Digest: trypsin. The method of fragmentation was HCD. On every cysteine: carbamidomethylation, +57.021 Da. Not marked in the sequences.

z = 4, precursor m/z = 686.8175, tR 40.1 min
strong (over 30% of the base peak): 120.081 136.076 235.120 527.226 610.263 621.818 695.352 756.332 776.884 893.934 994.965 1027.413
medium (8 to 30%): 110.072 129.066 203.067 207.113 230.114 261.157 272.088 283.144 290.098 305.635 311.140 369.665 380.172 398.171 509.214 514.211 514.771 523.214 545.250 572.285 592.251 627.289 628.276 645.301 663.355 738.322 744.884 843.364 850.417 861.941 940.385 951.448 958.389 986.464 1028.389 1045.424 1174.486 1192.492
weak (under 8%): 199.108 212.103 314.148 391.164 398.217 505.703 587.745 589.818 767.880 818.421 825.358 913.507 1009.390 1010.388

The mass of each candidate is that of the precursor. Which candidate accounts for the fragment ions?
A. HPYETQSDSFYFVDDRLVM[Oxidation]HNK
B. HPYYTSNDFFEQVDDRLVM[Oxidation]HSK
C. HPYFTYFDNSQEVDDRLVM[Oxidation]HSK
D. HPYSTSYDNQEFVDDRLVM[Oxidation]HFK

The answer is A. The b and y ions that match come to 22 for A, 1 for B, 2 for C and 1 for D.

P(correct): 99%
Matched peaks:
- y12++, 776.884
- y11++, 695.352
- imm(F), 120.081
- b2+, 235.120
- imm(Y), 136.076
- y10++, 621.818
- b6+, 756.332
- b4+, 527.226
- b9-H2O+, 1027.413
- y14++, 893.934
- y16++, 994.965
- b5-H2O+, 610.263
- b3-H2O+, 380.172
- y13++, 850.417
- int. FY-CO, 283.144
- b5+, 628.276
- b10+, 1192.492
- b9+, 1045.424
- b9-NH3+, 1028.389
- y8++, 514.771
- y15++, 951.448
- b6-H2O+, 738.322
- y12-CH4SO++, 744.884
- y9++, 572.285
- y11-CH4SO++, 663.355
- b4-H2O+, 509.214
- int. FY, 311.140
- int. SD, 203.067
- y2+, 261.157
- b6-H2O++, 369.665
- b10-H2O+, 1174.486
- imm(H), 110.072
- b9-H2O++, 514.211
- int. SDS-H2O, 272.088
- b8+, 958.389
- y5-NH3+, 627.289
- b8-H2O+, 940.385
- y14-CH4SO++, 861.941
- int. TQ, 230.114
- y4+, 545.250
- b9++, 523.214
- int. SDS, 290.098
- b5-H2O++, 305.635
- b7+, 843.364
- int. SFY, 398.171
- y12-H2O++, 767.880
- int. TQ-H2O, 212.103
- y7+, 913.507
- b7-H2O+, 825.358
- y5-NH3++, 314.148
- b10-H2O++, 587.745
- y10-CH4SO++, 589.818
- y13-CH4SO++, 818.421
- y3+, 398.217